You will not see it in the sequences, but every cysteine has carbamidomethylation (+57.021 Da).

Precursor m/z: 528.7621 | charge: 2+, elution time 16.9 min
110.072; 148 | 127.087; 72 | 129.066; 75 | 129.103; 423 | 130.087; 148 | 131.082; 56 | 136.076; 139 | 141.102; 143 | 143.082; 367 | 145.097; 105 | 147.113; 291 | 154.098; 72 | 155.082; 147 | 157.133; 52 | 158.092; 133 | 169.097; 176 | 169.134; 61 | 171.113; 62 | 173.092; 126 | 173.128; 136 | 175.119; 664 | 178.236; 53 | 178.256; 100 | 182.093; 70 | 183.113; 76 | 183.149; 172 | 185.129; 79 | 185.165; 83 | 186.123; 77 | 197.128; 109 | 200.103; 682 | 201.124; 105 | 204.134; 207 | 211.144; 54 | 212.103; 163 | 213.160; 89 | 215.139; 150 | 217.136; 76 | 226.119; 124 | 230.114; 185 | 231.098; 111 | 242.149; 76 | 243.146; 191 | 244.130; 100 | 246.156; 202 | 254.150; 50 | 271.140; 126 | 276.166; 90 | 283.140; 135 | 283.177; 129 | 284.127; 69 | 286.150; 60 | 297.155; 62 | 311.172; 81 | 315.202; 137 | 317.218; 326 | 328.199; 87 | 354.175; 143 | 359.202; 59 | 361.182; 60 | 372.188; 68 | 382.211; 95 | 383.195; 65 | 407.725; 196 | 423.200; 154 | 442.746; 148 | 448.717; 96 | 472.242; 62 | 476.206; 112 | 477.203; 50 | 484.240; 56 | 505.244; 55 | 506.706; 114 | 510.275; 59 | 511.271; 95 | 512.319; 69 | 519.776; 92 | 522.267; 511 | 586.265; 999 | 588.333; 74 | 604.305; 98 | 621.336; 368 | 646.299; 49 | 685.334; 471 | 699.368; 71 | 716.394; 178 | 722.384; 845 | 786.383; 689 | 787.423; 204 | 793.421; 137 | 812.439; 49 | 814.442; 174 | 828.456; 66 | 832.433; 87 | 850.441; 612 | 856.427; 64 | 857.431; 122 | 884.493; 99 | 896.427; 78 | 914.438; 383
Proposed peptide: AAGATVYM[Oxidation]TR
Probability correct: 99%
Other candidates: none found
PTMs: oxidation on M8
Elemental formula: C44H73N13O15S
Cleavages seen: 8 of 9
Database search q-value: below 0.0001
Residues whose order the peaks leave open: none
Peak assignments:
ion	m/z
immonium Y	136.076
b2	143.082
y1-NH3	158.092
y1	175.119
b3-H2O	182.093
b3	200.103
int(GAT-H2O)	212.103
int(GAT)	230.114
a4	243.146
b4	271.140
y2	276.166
b5-H2O	354.175
y3-CH4SO	359.202
b5	372.188
y3	423.200
y8-H2O 2+	448.717
y9-H2O 2+	484.240
y4-CH4SO	522.267
y4	586.265
y5-CH4SO	621.336
y5	685.334
y6-CH4SO	722.384
y6	786.383
y7-CH4SO	793.421
y8-CH4SO	850.441
y8-H2O	896.427
y8	914.438

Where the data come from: Derived from Moorella thermoacetica ATCC 39073. Recorded for this sample: strain: ATCC 39073. The digest was prepared with trypsin. Spectra were acquired by HCD fragmentation; the instrument was Orbitrap Fusion Lumos.